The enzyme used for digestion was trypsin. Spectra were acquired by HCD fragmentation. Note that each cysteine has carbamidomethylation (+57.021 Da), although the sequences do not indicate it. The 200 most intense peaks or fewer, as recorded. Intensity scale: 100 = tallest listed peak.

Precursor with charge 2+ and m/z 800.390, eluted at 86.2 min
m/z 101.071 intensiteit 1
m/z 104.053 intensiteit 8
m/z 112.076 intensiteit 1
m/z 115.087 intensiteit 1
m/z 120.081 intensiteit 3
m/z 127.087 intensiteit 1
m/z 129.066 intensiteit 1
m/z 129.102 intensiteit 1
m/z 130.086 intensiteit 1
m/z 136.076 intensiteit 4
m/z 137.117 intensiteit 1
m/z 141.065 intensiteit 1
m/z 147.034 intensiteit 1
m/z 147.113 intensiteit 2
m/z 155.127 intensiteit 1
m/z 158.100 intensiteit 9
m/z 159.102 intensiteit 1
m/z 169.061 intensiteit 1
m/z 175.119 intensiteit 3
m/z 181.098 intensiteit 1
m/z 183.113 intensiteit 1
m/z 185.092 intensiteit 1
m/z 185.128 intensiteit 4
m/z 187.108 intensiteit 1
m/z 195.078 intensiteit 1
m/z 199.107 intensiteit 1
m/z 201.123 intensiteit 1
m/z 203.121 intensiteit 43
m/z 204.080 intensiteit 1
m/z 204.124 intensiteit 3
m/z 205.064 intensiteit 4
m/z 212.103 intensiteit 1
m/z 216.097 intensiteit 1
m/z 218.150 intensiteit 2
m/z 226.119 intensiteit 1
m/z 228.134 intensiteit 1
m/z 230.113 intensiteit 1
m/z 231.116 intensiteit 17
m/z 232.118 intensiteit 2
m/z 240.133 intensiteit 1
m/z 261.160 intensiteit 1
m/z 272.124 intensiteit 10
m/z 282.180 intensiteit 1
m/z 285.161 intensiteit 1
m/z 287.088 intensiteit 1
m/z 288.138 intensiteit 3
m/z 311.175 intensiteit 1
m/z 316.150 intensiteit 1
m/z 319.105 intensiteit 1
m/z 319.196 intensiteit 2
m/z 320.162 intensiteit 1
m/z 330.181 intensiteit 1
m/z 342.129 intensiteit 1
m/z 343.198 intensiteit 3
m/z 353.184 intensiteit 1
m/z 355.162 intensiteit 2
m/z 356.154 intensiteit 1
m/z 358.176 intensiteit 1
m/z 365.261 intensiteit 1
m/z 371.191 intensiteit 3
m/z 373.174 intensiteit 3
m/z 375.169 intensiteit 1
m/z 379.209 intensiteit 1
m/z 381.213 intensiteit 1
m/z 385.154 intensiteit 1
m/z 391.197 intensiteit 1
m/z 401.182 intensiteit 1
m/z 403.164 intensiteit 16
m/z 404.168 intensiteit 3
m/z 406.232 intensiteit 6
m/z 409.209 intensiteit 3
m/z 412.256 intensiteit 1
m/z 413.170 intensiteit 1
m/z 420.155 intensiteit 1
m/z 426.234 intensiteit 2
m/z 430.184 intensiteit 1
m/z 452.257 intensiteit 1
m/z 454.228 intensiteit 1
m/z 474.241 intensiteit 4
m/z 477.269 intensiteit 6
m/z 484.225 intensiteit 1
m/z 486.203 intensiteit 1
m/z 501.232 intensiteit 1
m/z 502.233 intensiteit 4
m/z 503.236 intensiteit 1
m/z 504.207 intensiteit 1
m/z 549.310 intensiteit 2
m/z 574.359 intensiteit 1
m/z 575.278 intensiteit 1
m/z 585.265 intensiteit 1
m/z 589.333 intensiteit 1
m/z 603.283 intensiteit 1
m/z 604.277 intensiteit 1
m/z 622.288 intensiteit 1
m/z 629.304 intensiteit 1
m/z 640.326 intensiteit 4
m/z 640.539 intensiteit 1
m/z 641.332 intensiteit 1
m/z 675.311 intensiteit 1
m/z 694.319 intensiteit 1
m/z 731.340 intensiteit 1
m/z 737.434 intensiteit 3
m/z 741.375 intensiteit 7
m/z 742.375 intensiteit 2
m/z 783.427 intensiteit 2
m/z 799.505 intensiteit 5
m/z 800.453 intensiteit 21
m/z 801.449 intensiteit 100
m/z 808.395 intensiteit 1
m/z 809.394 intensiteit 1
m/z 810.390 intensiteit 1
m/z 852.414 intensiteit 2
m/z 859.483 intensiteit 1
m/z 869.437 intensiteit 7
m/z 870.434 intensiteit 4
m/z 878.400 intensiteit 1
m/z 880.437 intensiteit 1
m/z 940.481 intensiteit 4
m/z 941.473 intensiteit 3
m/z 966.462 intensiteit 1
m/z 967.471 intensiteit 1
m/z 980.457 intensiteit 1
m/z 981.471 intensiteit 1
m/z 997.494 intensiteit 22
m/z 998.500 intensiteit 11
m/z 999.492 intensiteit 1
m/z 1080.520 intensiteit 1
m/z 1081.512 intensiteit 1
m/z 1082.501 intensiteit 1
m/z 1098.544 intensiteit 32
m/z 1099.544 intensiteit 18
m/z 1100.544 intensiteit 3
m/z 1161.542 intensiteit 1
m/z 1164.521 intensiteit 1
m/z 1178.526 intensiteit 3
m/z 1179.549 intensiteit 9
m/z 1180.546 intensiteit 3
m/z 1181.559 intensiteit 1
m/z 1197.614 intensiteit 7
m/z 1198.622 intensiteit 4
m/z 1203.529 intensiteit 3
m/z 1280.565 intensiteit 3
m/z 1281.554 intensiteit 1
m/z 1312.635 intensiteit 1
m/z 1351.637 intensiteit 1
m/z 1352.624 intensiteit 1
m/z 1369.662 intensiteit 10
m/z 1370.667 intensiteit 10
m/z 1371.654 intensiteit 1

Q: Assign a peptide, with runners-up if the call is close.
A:
  MVGN[Deamidated]VTGAQAYASTTK, secure

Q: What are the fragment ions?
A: 101.071 imm. Q, 104.053 imm. M, 129.066 int GA, 129.102 y1-18, 130.086 y1-17, 136.076 imm. Y, 147.113 y1, 183.113 int VT-18, 201.123 int VT, 203.121 a2, 204.124 a2 isotope, 212.103 int TGA-18, 230.113 int TGA, 231.116 b2, 232.118 b2 isotope, 272.124 int VGN[Deamidated], 288.138 b3, 316.150 int N[Deamidated]VT, 371.191 int VGN[Deamidated]V, 373.174 int GN[Deamidated]VT, 375.169 a4, 385.154 b4-18, 403.164 b4, 404.168 b4 isotope, 474.241 a5, 484.225 b5-18, 502.233 b5, 503.236 b5 isotope, 585.265 b6-18, 603.283 b6, 731.340 b8, 741.375 y7, 742.375 y7 isotope, 852.414 y8-17, 869.437 y8, 870.434 y8 isotope, 940.481 y9, 997.494 y10, 998.500 y10 isotope, 1098.544 y11, 1099.544 y11 isotope, 1100.544 y11 2nd isotope, 1197.614 y12, 1198.622 y12 isotope, 1312.635 y13, 1352.624 b14, 1369.662 y14, 1370.667 y14 isotope

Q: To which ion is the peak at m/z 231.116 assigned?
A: The ion observed at m/z 231.116 is b2. It represents the first 2 residues (MV), charge 1+.

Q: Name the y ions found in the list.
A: y1, y7, y8, y9, y10, y11, y12, y13 and y14.

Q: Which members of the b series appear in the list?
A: b2, b3, b4, b5, b6, b8 and b14.

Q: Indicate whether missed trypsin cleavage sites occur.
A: No.